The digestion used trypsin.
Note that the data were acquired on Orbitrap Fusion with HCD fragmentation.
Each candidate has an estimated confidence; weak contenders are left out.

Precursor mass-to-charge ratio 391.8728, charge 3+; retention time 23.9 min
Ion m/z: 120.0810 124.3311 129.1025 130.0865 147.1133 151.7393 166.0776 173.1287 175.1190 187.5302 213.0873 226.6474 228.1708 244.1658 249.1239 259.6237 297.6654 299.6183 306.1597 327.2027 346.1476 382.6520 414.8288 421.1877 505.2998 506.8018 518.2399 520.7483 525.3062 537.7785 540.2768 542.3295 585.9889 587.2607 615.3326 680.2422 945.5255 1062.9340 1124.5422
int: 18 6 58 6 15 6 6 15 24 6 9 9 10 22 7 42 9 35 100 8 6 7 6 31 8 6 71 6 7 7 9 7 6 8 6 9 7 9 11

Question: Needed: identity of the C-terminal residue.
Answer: R, arginine.

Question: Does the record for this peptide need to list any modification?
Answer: No, there is none to report.

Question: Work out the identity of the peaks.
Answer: y(1) at 175.12; internal PD at 213.09; b(2) at 228.17; y(4)²⁺ at 259.62; y(2) at 306.16; y(3) at 421.19; y(4) at 518.24; b(5)-NH3 at 525.31; b(5) at 542.33

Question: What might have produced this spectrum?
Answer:
  VKSINNPDMR (confidence 0.99)

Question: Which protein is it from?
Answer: ATP-citrate synthase (ACLY, P53396), residues 977 to 986.

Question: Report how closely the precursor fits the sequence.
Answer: Referenced to the computed m/z of 391.8730, the error is -0.5 ppm.